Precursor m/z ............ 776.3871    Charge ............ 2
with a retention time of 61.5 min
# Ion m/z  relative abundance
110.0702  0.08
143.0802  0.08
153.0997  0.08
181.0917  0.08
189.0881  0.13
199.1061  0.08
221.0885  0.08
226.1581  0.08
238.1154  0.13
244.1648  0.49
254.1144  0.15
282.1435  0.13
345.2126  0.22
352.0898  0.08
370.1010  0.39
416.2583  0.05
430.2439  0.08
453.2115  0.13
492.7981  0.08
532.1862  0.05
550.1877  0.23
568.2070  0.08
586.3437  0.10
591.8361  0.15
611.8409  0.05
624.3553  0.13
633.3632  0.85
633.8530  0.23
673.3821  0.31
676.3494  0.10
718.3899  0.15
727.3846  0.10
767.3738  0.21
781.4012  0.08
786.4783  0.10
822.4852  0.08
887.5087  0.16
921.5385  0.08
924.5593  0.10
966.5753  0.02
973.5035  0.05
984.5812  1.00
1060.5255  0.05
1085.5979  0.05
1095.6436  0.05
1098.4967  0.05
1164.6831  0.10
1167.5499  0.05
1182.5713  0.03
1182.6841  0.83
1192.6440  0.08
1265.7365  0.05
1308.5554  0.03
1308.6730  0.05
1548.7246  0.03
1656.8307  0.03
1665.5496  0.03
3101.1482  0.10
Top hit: STT(+79.97)PTPTLSGLATPK, near certain, 99%
Modified residues: phosphorylation on T3 | Calculated monoisotopic mass: 1550.7593 Da | Bond coverage: 9 of 14 | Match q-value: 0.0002 | Precursor neutral mass: 1550.760 Da | Stretches of unproven order: S1-T2, P4-T5, S9-L11, P14-K15
Marked peaks: b2 (189.0881); y2-18 (226.1581); y2 (244.1648); y3 (345.2126); b3-18 (352.0898); b3 (370.1010); y4 (416.2583); y10^2 (492.7981); b5-18 (550.1877); b5 (568.2070); y12^2 (591.8361); y13-98^2 (633.3632); y7 (673.3821); precursor-98^2 (727.3846); precursor-18^2 (767.3738); b8-98 (781.4012); y8 (786.4783); y9 (887.5087); y10-18 (966.5753); y10 (984.5812); y12-18 (1164.6831); y12 (1182.6841); y13-98 (1265.7365)

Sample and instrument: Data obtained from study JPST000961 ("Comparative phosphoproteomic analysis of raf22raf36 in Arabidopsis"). The biological material was derived from Arabidopsis thaliana. Proteolytic enzyme: trypsin. These spectra were measured on TripleTOF 5600.